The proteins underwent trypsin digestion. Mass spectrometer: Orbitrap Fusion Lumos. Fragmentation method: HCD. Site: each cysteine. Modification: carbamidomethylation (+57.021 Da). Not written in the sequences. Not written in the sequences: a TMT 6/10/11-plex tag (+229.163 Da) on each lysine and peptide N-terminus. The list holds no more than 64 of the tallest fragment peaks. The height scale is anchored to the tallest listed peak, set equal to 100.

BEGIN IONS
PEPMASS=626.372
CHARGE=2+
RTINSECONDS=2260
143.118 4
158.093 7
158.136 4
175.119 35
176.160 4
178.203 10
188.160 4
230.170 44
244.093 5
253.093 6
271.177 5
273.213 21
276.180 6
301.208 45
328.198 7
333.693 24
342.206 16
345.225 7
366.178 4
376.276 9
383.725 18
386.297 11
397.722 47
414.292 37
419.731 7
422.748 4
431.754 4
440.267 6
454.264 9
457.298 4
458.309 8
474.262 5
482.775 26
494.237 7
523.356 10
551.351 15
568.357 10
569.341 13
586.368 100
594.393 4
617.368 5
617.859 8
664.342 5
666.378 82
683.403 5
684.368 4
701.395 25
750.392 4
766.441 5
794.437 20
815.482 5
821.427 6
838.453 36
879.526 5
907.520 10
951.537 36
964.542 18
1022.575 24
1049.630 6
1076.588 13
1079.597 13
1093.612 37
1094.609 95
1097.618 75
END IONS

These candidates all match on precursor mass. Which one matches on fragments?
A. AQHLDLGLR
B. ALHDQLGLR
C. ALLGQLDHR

Candidate B.

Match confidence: very strong
Assignments:
m/z 158.093: y1-NH3
m/z 175.119: y1
m/z 230.170: cleaved tag
m/z 244.093: internal DQ
m/z 253.093: internal HD
m/z 271.177: y2-NH3
m/z 273.213: a1
m/z 301.208: b1
m/z 328.198: y3-NH3
m/z 333.693: b4++
m/z 345.225: y3
m/z 366.178: internal LHD
m/z 386.297: a2
m/z 397.722: b5++
m/z 414.292: b2
m/z 419.731: y7++
m/z 454.264: b6++
m/z 458.309: y4
m/z 474.262: b7-NH3++
m/z 482.775: b7++
m/z 494.237: internal LHDQ
m/z 523.356: a3
m/z 551.351: b3
m/z 569.341: y5-NH3
m/z 586.368: y5
m/z 617.368: precursor-H2O++
m/z 617.859: precursor-NH3++
m/z 666.378: b4
m/z 684.368: y6-NH3
m/z 701.395: y6
m/z 766.441: a5
m/z 794.437: b5
m/z 821.427: y7-NH3
m/z 838.453: y7
m/z 879.526: a6
m/z 907.520: b6
m/z 951.537: y8
m/z 964.542: b7